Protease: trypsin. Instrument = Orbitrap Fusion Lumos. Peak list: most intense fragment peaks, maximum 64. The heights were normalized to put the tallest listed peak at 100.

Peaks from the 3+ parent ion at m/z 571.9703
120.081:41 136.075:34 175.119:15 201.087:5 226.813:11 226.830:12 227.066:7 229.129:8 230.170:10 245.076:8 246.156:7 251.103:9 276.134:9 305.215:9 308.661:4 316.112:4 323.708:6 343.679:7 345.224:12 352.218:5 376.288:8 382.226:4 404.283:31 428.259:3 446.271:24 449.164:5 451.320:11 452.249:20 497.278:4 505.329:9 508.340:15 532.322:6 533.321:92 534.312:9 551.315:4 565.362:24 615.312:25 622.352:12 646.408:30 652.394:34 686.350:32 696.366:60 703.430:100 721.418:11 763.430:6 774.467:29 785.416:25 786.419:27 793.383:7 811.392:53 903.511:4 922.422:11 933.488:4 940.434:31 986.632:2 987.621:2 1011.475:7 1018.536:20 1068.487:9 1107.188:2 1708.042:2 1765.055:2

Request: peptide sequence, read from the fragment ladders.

Taking the precursor at m/z 571.9703 with its charge of 3+, we get a neutral mass of 1712.889 Da.

y fragments, read from the C-terminus, starting with one water and one proton (19.018):
y1 175.119: +156.101 = R
y2 246.156: +71.037 = A
y3 345.224: +99.068 = V
y4 446.271: +101.047 = T
y6 696.366: +250.095 = maybe C + F, or S + Y; order not shown
y7 811.392: +115.026 = D
y8 940.434: +129.042 = E
y9 1011.475: +71.041 = A
y10 1068.487: +57.012 = G
Last y ion to MH+: 645.41 = residues not identified by this step

b ions, from the N-terminus, starting at a proton (1.007):
b1 404.283: +403.276 = V with the terminal +304.21
b2 533.321: +129.038 = E
b3 646.408: +113.087 = L/I
b4 703.430: +57.022 = G
b5 774.467: +71.037 = A
b6 903.511: +129.044 = E
b7 1018.536: +115.025 = D

These singly charged ions give only part of the sequence: [+304.2071]-VELGAED(250.095 Da)TVAR. L = Leu or Ile.

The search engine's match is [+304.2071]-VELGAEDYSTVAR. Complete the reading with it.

The gap of 250.095 is YS, calculated 250.095.
Its calculated mass is 1712.891 Da, and the precursor gives 1712.889.

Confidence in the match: 0.99
Ions assigned: {"imm Y": 136.075, "y1": 175.119, "int AE": 201.087, "int ED-18": 227.066, "y2-17": 229.129, "int ED": 245.076, "y2": 246.156, "int YS": 251.103, "tag ion": 305.215, "int AED": 316.112, "y3": 345.224, "a1": 376.288, "b1": 404.283, "y4-18": 428.259, "y4": 446.271, "a2": 505.329, "b2": 533.321, "b3": 646.408, "y6": 696.366, "b4": 703.430, "b5": 774.467, "y7-18": 793.383, "y7": 811.392, "b6": 903.511, "y8-18": 922.422, "y8": 940.434, "y9": 1011.475, "b7": 1018.536, "y10": 1068.487}